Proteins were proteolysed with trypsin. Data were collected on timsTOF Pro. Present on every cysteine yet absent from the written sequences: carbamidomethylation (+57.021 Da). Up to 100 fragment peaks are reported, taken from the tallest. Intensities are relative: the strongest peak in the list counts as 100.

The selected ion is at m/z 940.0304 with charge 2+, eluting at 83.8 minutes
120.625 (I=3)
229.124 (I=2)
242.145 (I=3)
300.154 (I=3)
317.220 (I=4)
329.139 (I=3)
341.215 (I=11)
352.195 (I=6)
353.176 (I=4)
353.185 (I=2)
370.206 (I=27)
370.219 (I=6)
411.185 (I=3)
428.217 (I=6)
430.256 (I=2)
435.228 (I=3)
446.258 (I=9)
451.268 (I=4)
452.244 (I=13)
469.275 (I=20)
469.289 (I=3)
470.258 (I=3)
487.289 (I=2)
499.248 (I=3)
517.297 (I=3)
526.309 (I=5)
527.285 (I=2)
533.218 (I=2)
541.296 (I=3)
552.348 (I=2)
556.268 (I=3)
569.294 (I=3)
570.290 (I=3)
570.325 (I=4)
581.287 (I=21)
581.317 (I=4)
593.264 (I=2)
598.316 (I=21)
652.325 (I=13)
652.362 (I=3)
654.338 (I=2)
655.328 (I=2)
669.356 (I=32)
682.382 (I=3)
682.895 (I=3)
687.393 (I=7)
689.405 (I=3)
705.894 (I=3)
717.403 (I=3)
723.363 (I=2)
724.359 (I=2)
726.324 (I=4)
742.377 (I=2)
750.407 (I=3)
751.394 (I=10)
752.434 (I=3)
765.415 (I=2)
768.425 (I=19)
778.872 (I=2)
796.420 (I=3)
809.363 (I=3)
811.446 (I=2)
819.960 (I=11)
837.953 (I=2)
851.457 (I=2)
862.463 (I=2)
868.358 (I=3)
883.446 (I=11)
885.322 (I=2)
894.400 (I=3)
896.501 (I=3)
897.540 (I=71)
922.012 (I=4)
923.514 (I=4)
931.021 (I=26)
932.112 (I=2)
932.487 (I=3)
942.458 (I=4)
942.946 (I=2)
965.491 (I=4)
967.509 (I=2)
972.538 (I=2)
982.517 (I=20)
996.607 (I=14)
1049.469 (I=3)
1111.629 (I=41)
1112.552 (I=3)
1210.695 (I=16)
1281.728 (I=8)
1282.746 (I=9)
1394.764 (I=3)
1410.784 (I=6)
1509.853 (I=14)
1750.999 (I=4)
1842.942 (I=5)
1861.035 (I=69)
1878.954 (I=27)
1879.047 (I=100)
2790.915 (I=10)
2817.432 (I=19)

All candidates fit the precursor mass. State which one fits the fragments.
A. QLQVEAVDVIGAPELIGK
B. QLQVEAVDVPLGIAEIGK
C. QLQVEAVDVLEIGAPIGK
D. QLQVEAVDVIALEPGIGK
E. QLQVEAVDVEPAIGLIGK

(B)

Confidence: confident, 99%
Fragment matches: int(VEA) at 300.15; y3+ at 317.22; int(LQV) at 341.22; b3-H2O+ at 352.20; b3-NH3+ at 353.19; b3+ at 370.21; y4+ at 446.26; b4-H2O+ at 451.27; b4-NH3+ at 452.24; b4+ at 469.28; int(LQVE) at 470.26; y5+ at 517.30; a5+ at 570.33; b5-NH3+ at 581.29; b5+ at 598.32; b6-NH3+ at 652.33; b6+ at 669.36; y7+ at 687.39; y14++ at 705.89; b7-H2O+ at 750.41; b7-NH3+ at 751.39; b7+ at 768.43; b8+ at 883.45; y9+ at 897.54; parent-H2O++ at 931.02; b9-NH3+ at 965.49; b9+ at 982.52; y10+ at 996.61; y11+ at 1111.63; y12+ at 1210.70; y13+ at 1281.73; y14+ at 1410.78; y15+ at 1509.85; y17+ at 1751.00; parent+ at 1879.05